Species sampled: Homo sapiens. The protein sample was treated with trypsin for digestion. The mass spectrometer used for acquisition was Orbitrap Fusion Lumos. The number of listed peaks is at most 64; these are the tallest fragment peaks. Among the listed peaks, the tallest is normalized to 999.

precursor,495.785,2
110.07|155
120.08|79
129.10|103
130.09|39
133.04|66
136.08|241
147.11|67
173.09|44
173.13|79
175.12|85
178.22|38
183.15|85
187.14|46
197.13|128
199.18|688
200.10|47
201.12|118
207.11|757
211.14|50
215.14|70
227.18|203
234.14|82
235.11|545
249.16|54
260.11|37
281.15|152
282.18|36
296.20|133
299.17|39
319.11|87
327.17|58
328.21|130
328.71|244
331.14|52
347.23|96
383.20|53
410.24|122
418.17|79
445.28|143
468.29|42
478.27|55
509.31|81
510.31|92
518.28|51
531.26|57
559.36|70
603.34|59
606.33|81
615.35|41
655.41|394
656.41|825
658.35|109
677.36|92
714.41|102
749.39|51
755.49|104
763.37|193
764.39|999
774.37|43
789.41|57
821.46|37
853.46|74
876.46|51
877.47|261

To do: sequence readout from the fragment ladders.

The precursor has m/z 495.785 and charge 2+, which gives a neutral mass of 989.555 Da.

y series, read from the C-terminus, starting from water plus a proton (19.018):
y1 147.11: +128.09 = K
y2 234.14: +87.03 = S
y3 347.23: +113.09 = L/I
y5 606.33: +259.10 = perhaps C(+57.02) + V, or M + Q (order unknown)
y6 677.36: +71.03 = A
y7 764.39: +87.03 = S
y8 877.47: +113.08 = L/I
Last y ion to MH+: 113.09 = L/I

Reading, N- to C-terminus: LLSA[259.10]LSK (unresolved stretches are given as masses). L stands for leucine or isoleucine, which have the same mass.

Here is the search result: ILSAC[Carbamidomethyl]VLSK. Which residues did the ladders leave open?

C[Carbamidomethyl]V accounts for the 259.10 gap (calc. 259.099).
Total: 989.558 Da calculated, 989.555 Da from the precursor.

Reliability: 99%
Assigned peaks: 129.10 y1-18 | 130.09 y1-17 | 133.04 Imm-C(cam) | 147.11 y1 | 199.18 a2 | 215.14 y4-17^2+ | 227.18 b2 | 234.14 y2 | 296.20 b3-18 | 319.11 int(SAC[Carbamidomethyl]) | 331.14 int(AC[Carbamidomethyl]V) | 347.23 y3 | 418.17 int(SAC[Carbamidomethyl]V) | 606.33 y5 | 677.36 y6 | 764.39 y7 | 877.47 y8